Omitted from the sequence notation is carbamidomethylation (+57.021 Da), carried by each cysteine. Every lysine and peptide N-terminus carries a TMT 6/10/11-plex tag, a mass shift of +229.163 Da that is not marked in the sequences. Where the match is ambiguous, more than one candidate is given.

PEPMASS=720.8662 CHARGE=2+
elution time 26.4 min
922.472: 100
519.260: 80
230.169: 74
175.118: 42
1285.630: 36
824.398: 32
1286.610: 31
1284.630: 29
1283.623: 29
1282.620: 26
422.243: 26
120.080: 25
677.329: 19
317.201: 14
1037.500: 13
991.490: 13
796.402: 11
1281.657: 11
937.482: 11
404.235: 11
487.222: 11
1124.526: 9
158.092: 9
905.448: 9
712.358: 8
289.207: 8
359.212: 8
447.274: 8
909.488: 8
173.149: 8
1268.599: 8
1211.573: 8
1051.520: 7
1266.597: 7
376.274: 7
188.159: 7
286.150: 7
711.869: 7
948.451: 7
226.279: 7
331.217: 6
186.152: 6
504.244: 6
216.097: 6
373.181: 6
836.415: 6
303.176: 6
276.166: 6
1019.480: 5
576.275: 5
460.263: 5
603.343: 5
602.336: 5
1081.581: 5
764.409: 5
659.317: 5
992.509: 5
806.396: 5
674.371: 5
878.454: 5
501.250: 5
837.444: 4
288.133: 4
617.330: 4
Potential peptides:
1. SSN(deam)GTFINSQR	confident
Calculated mass: 1439.7208 Da
Annotated peaks: 120.080 Imm-F | 158.092 y1-NH3 | 175.118 y1 | 216.097 internal SQ | 230.169 tag ion | 286.150 y2-NH3 | 289.207 a1 | 303.176 y2 | 317.201 b1 | 373.181 y3-NH3 | 404.235 b2 | 487.222 y4-NH3 | 501.250 b3-H2O | 504.244 y4 | 519.260 b3 | 576.275 b4 | 617.330 y5 | 659.317 b5-H2O | 677.329 b5 | 711.869 p-H2O²⁺ | 712.358 p-NH3²⁺ | 764.409 y6 | 796.402 a6 | 806.396 b6-H2O | 824.398 b6 | 905.448 y8-NH3 | 909.488 a7 | 922.472 y8 | 937.482 b7 | 1019.480 y9-H2O | 1037.500 y9 | 1051.520 b8 | 1124.526 y10 | 1266.597 b10

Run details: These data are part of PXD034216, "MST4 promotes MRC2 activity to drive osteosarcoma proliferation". Biological source: Homo sapiens. Conditions of this sample: strain: SaOS-2; material: osteosarcoma cells; tmt mix: MST4 overexpression and empty vector control, three replicates each. The protein sample was treated with trypsin for digestion. MS instrument: Orbitrap Fusion | fragmentation: HCD.